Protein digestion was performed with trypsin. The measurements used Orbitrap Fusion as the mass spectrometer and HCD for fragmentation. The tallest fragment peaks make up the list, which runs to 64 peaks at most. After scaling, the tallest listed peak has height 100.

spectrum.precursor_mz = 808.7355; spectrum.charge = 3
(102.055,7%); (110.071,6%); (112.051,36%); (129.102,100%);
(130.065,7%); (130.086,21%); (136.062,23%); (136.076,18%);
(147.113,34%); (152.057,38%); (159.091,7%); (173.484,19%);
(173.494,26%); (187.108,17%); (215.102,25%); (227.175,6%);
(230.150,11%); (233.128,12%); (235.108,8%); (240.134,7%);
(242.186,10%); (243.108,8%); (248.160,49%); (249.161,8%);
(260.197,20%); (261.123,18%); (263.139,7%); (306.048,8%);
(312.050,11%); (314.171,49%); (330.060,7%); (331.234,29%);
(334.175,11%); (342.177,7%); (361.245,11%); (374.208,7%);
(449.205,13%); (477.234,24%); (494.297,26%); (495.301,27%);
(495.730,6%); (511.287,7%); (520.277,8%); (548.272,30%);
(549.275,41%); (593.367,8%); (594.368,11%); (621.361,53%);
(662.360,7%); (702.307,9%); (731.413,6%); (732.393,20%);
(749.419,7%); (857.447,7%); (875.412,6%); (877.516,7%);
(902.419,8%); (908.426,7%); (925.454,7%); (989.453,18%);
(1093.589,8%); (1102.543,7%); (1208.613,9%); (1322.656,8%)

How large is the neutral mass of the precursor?
Multiplying (m/z − 1.00728) by 3 gives a neutral mass of 2423.185 Da.

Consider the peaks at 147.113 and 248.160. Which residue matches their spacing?
The gap amounts to 101.047; the matching residue is threonine (T) at residue mass 101.048.

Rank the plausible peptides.
KLGEM[Oxidation]WNNLNDSEKQPYITK
Conf.: confident

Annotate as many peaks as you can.
y1-18 129.10
y5 621.36
y2 248.16
y1 147.11
y1-17 130.09
y6-17 732.39
b8 989.45
immonium Y 136.08
y3 361.25
y2-18 230.15
b2 242.19
y10 1208.61
y9 1093.59
y11 1322.66
b15(2+) 902.42
int(NNL) 342.18
y15(2+) 925.45
immonium W 159.09
y6 749.42
y7 877.52
int(PYI) 374.21
b5-64 511.29
b9 1102.54
immonium E 102.06
b7 875.41
y6-18 731.41

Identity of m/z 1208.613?
For m/z 1208.613, the assignment is y10: the last 10 residues (DSEKQPYITK), charge 1+.

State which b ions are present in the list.
b2, b7, b8, b9 and b15.